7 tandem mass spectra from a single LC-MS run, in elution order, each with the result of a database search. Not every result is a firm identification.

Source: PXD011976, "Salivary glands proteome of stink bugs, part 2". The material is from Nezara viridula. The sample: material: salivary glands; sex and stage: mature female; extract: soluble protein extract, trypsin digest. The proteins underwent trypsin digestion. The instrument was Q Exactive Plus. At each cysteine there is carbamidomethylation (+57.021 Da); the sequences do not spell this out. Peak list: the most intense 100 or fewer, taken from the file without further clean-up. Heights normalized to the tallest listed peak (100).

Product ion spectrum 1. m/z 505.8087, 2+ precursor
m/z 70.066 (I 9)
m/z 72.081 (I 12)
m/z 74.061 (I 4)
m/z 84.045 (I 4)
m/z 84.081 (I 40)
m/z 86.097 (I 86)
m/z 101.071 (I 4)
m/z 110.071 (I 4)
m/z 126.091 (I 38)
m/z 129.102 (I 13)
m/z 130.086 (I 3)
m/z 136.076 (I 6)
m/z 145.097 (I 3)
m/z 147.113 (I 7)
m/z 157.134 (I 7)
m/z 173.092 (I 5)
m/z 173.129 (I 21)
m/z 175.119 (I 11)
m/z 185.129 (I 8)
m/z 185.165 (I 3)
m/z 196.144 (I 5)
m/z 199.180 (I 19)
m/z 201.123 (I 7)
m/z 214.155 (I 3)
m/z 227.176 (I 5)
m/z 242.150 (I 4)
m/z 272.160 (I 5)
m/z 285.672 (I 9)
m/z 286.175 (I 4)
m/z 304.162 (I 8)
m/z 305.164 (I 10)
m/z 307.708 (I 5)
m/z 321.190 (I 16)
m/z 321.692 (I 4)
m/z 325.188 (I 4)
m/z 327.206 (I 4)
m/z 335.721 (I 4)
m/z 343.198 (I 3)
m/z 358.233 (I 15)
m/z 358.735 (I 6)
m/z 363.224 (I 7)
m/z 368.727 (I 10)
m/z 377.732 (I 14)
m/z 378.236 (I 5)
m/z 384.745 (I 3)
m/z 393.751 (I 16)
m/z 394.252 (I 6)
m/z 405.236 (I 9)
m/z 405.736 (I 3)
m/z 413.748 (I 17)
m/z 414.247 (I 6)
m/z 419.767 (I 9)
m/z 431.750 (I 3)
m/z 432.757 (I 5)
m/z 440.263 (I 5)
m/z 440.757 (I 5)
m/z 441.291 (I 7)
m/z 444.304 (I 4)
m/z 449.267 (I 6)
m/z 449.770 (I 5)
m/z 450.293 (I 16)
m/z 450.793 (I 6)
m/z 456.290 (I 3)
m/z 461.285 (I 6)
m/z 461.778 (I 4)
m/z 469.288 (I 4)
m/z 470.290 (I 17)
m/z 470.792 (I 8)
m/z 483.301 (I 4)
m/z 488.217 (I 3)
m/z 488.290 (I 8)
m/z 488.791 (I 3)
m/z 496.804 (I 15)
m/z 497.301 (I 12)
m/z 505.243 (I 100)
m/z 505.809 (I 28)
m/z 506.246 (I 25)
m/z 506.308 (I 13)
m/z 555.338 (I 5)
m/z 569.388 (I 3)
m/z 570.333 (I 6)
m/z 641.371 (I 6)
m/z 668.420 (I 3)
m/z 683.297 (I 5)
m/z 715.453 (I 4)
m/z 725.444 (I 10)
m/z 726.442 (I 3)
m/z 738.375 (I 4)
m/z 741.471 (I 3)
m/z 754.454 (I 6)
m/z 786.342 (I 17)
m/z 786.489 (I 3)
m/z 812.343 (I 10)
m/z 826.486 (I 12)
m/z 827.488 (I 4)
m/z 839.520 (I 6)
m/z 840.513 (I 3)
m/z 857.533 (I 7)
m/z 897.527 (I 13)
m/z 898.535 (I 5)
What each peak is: 175.12 [y1] | 826.49 [y7] | 413.75 [y7(2+)] | 470.29 [y8(2+)] | 185.13 [b2] | 668.42 [b6] | 405.24 [y7-NH3(2+)] | 461.78 [y8-NH3(2+)] | 157.13 [a2] | 496.80 [p-H2O(2+)] | 505.81 [p(2+)] | 70.07 [imm. P] | 84.05 [imm. Q-NH3] | 84.08 [imm. K-NH3] | 86.10 [imm. L/I] | 101.07 [imm. Q] | 405.74 [y7-NH3(2+) iso1] | 414.25 [y7(2+) iso1] | 470.79 [y8(2+) iso1] | 497.30 [p-H2O(2+) iso1] | 506.31 [p(2+) iso1] | 827.49 [y7 iso1]
Best hit: ALQNLKAPR
Certainty: doubtful
Observed mass: 1009.603 Da

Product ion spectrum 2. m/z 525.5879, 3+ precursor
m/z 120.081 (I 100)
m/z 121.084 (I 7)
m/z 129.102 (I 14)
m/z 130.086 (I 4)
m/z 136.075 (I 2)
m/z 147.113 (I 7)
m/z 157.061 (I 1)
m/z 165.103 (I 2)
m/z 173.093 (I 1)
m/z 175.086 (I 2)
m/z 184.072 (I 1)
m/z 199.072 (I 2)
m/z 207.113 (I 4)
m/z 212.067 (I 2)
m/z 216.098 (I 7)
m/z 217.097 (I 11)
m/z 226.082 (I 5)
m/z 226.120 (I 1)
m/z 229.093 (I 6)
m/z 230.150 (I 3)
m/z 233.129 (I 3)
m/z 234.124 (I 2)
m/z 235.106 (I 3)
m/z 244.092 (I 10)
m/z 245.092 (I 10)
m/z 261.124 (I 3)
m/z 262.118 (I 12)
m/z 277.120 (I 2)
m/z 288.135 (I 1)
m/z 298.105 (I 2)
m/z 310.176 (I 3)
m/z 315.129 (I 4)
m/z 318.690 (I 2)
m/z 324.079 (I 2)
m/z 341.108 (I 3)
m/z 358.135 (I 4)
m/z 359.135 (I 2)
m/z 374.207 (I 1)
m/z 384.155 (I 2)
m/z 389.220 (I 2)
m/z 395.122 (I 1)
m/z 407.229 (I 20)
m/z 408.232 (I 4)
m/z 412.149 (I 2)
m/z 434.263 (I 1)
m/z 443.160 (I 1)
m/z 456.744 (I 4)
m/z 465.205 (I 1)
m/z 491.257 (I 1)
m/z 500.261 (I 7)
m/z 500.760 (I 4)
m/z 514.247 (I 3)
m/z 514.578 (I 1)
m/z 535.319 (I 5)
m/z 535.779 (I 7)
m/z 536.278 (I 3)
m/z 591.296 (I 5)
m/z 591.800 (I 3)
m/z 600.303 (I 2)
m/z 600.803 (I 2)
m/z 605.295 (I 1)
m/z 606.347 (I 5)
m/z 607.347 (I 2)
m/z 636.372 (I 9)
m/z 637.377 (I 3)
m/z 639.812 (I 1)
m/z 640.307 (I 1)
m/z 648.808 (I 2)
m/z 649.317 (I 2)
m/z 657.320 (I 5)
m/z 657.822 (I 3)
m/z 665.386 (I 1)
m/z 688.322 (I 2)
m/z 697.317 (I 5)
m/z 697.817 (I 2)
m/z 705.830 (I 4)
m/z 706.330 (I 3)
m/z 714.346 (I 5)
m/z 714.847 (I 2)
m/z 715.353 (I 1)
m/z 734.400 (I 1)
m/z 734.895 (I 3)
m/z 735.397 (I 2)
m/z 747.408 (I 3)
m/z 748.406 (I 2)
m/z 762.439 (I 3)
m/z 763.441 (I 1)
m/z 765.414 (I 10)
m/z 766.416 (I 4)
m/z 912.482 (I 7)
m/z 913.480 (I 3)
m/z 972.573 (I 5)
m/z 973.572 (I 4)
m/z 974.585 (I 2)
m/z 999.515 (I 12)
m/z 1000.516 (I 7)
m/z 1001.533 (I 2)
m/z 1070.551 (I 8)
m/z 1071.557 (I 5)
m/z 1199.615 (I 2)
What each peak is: none
Best hit: no reliable match
Observed mass: 1573.742 Da
Seems to contain ions of: NENNKPLGVATSSLK, 3+, precursor 524.62. Ions: 147.11 [y1] | 244.09 [b2] | 358.14 [b3] | 434.26 [y4] | 606.35 [y6] | 762.44 [y8] | 972.57 [y10]

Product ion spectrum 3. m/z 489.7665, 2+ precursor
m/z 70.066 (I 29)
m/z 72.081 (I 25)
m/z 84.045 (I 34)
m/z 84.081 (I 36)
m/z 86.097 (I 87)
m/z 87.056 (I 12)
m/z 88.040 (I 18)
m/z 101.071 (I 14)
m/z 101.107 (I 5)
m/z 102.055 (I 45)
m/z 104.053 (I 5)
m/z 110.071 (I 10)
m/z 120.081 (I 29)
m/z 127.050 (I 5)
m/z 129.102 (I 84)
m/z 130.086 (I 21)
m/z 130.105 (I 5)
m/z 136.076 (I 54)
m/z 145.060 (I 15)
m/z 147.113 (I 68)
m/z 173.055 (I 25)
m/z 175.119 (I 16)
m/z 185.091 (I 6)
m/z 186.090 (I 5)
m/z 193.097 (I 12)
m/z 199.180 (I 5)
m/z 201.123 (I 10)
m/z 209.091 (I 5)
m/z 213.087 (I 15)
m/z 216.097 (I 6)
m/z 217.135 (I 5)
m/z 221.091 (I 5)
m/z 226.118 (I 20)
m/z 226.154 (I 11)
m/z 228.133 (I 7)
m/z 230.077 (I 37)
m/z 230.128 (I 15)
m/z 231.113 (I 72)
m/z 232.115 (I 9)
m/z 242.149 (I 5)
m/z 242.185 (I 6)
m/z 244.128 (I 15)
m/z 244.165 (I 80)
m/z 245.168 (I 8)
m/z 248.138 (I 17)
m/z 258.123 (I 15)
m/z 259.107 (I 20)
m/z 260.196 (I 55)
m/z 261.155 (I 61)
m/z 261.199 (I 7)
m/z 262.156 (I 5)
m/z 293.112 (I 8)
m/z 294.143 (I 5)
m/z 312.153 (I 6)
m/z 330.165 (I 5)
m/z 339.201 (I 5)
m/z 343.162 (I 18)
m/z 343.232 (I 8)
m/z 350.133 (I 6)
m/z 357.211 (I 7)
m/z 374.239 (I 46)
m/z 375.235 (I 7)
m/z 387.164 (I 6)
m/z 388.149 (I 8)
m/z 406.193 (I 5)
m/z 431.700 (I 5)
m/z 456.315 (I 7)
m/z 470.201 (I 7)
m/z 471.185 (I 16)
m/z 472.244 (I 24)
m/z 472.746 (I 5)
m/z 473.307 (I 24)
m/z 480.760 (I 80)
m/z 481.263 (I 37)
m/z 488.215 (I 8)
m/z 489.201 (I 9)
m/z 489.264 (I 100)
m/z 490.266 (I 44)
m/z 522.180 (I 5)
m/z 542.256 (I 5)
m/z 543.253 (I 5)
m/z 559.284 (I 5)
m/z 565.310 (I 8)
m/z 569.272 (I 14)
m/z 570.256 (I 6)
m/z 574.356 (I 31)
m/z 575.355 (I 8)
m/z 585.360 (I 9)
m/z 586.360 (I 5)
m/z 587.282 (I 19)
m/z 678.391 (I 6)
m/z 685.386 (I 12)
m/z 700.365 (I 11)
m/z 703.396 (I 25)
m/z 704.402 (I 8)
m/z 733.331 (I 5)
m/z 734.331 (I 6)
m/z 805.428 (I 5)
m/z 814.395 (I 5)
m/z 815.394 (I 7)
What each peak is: 147.11 [y1] | 261.16 [y2] | 374.24 [y3] | 473.31 [y4] | 574.36 [y5] | 703.40 [y6] | 129.10 [y1-H2O] | 130.09 [y1-NH3] | 244.13 [y2-NH3] | 357.21 [y3-NH3] | 685.39 [y6-H2O] | 258.12 [b2-H2O] | 259.11 [b2-NH3] | 387.16 [b3-H2O] | 388.15 [b3-NH3] | 587.28 [b5-H2O] | 700.37 [b6-H2O] | 815.39 [b7-NH3] | 101.07 [a1] | 248.14 [a2] | 480.76 [p-H2O(2+)] | 312.15 [int ETV-H2O] | 330.17 [int ETV] | 72.08 [imm. V] | 84.05 [imm. E-H2O] | 84.08 [imm. K-NH3] | 86.10 [imm. L/I] | 87.06 [imm. N] | 101.11 [imm. K] | 102.06 [imm. E] | 120.08 [imm. F] | 130.11 [y1-H2O iso1] | 262.16 [y2 iso1] | 481.26 [p-H2O(2+) iso1] | 575.36 [y5 iso1] | 704.40 [y6 iso1]
Best hit: QFETVLNK
Certainty: confident
Bond coverage: 6 of 7
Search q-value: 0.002
Organism: Nezara viridula
Observed mass: 977.518 Da
Stretches of unproven order: Q1-F2

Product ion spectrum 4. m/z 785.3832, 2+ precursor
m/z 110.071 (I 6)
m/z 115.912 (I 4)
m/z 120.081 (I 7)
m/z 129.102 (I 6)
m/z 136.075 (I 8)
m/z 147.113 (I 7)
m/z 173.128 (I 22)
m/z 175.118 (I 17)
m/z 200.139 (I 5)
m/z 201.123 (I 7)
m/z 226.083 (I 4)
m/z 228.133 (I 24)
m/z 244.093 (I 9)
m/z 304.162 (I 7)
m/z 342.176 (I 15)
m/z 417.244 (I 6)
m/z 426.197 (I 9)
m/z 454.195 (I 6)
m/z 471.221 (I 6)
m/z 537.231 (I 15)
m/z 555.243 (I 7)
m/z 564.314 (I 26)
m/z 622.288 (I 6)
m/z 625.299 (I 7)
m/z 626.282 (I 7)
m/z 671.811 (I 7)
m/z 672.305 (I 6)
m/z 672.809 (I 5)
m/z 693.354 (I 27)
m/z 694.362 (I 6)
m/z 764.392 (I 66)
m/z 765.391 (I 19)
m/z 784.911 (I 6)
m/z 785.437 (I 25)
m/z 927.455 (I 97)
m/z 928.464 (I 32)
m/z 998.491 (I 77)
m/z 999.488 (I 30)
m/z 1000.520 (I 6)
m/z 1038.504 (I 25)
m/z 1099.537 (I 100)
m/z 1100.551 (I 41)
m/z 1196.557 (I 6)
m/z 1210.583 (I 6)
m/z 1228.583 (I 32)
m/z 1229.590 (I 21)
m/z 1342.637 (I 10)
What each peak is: none
Best hit: unassigned
Observed mass: 1568.752 Da

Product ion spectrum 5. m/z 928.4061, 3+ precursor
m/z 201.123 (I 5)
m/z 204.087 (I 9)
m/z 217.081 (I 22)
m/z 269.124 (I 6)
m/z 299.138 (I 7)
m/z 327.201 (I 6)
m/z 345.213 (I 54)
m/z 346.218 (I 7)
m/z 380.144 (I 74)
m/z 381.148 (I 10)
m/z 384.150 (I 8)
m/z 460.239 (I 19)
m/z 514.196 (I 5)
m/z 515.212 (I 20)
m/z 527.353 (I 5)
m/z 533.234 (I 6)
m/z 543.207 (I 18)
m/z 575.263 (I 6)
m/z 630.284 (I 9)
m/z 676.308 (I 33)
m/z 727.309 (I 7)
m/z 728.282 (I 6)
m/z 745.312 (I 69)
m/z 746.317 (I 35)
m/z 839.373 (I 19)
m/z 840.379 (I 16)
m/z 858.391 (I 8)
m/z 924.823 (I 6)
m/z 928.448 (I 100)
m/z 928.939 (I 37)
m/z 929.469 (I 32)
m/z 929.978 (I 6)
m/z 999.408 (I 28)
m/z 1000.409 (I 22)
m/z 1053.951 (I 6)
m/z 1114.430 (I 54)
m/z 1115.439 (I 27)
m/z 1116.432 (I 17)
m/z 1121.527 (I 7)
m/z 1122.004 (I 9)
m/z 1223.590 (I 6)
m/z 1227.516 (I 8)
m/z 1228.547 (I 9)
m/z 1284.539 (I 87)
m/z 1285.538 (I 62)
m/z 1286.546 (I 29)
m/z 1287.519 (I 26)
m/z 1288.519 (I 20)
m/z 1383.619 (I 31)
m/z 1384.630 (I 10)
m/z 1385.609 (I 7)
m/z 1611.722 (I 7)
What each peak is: none
Best hit: unassigned
Observed mass: 2782.196 Da

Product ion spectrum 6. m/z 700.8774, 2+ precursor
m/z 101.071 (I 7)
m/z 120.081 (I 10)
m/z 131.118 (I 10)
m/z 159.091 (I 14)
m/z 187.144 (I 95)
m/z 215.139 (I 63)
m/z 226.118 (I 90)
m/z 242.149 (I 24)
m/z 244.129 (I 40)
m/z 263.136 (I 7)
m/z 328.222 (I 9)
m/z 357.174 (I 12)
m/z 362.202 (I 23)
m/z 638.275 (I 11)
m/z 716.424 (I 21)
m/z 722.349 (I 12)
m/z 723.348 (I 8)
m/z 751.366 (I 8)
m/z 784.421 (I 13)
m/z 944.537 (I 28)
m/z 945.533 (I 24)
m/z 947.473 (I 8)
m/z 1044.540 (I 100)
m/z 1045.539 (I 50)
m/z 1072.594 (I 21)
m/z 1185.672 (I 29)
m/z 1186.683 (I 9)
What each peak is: 784.42 [y6] | 947.47 [y7] | 1044.54 [y8] | 244.13 [b3] | 226.12 [b3-H2O] | 751.37 [int PYFTEI] | 120.08 [imm. F] | 1045.54 [y8 iso1]
Best hit: GSVLPYFTEIFK
Certainty: fairly confident
Bond coverage: 4 of 11
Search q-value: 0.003
Organism: Nezara viridula
Observed mass: 1399.740 Da
Stretches of unproven order: G1-V3, F7-K12
Likely also present: TIIQDLLQLSQK, 2+, precursor 700.41. Ions: 215.14 [b2] | 328.22 [b3] | 362.20 [y3] | 944.54 [y8] | 1072.59 [y9]

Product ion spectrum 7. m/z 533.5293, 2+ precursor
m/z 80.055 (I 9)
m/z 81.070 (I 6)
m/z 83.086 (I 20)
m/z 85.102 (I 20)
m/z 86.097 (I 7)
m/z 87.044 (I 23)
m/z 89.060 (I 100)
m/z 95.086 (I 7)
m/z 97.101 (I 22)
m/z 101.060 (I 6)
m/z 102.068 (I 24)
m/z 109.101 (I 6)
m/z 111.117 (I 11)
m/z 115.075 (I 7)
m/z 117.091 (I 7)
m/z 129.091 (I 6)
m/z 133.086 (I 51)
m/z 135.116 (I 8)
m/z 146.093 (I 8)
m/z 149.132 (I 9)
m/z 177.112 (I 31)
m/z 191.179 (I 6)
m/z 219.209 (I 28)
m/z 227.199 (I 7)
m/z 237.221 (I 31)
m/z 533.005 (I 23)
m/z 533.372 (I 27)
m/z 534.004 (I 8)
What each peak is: none
Best hit: no peptide assigned
Observed mass: 1065.044 Da